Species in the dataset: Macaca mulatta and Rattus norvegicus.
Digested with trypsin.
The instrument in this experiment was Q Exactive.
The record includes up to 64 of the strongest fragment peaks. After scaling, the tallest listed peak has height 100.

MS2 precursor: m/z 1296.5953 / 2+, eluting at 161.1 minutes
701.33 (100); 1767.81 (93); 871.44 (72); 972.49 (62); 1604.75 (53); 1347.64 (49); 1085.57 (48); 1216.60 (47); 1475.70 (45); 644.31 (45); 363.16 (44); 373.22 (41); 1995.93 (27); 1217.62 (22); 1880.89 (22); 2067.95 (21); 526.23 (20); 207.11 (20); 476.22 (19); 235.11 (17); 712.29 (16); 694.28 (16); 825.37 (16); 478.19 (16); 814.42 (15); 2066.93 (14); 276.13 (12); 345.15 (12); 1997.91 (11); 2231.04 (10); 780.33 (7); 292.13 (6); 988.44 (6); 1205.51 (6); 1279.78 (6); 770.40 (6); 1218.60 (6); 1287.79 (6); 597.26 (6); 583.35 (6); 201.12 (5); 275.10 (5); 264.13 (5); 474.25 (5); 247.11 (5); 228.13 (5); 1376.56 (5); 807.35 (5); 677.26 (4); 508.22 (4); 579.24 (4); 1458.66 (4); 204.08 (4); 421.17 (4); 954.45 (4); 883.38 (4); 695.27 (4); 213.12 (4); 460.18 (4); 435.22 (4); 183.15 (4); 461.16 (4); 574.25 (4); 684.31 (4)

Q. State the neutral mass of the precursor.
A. Take the m/z, subtract 1.00728, multiply what remains by 2, and you get 2591.176 Da.

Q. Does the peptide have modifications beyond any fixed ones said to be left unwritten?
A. No, none.

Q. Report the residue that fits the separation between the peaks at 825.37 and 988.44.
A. Spacing 163.07 -> tyrosine (Y), residue mass 163.06.

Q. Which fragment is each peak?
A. 373.22 -> y(3); 476.22 -> y(4); 644.31 -> y(6); 701.33 -> y(7); 814.42 -> y(8); 871.44 -> y(9); 972.49 -> y(10); 1085.57 -> y(11); 1216.60 -> y(12); 1347.64 -> y(13); 1475.70 -> y(14); 1604.75 -> y(15); 1767.81 -> y(16); 1880.89 -> y(17); 1995.93 -> y(18); 2066.93 -> y(19); 235.11 -> b(2); 363.16 -> b(3); 526.23 -> b(4); 597.26 -> b(5); 712.29 -> b(6); 825.37 -> b(7); 988.44 -> b(8); 1376.56 -> b(11); 684.31 -> y(7)-NH3; 1458.66 -> y(14)-NH3; 345.15 -> b(3)-H2O; 508.22 -> b(4)-H2O; 579.24 -> b(5)-H2O; 694.28 -> b(6)-H2O; 695.27 -> b(6)-NH3; 807.35 -> b(7)-H2O; 207.11 -> a(2); 228.13 -> internal GLG; 264.13 -> internal QY-CO; 276.13 -> internal FQ; 292.13 -> internal QY; 421.17 -> internal YEQ; 478.19 -> internal QYAD; 2067.95 -> y(19) 13C

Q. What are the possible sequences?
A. SFQYADIYEQMMLTGLGPACPTR 99%

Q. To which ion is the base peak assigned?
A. The peak at m/z 701.33 belongs to y(7), i.e. the last 7 residues (GPACPTR), charge 1+.

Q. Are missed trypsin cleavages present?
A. Zero.

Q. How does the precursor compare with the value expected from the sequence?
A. Since the calculated m/z is 1296.6002, the error works out to -3.8 ppm.